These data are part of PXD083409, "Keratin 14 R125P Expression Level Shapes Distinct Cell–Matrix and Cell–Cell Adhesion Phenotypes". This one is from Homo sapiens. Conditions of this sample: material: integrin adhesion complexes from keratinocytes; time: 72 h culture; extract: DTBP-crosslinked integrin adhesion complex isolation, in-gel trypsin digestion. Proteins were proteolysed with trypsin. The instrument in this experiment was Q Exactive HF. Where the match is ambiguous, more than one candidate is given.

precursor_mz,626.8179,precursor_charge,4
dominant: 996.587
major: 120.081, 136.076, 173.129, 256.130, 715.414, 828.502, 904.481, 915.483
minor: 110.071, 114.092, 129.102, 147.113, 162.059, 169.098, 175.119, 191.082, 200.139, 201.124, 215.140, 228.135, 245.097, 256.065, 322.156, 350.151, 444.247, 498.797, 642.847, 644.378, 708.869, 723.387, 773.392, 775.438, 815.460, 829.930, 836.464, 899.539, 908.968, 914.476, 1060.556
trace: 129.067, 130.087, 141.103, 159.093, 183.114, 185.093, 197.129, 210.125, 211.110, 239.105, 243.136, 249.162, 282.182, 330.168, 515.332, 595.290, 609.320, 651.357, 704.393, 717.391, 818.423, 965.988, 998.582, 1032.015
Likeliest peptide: ISIEMNGTLEDQLSHLKQYER [confident, 99%]
Mods: none
Formula: C107H174N30O37S
Precursor error: +1.9 ppm
Intensity explained: 27%
Bond coverage: 12 of 20
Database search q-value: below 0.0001
Source protein: Alpha-actinin-4 (ACTN4, O43707)
Organism: Homo sapiens
Measured neutral mass: 2503.242 Da
Labelled peaks: 110.07 = immonium H, 136.08 = immonium Y, 173.13 = a2, 175.12 = y1, 183.11 = b2-H2O, 201.12 = b2, 330.17 = internal SIE, 595.29 = y4, 642.85 = y10-NH3++, 651.36 = y10++, 708.87 = y11++, 723.39 = y5, 773.39 = y12++, 829.93 = y13++, 836.46 = y6, 908.97 = y15++, 965.99 = y16++, 1060.56 = y8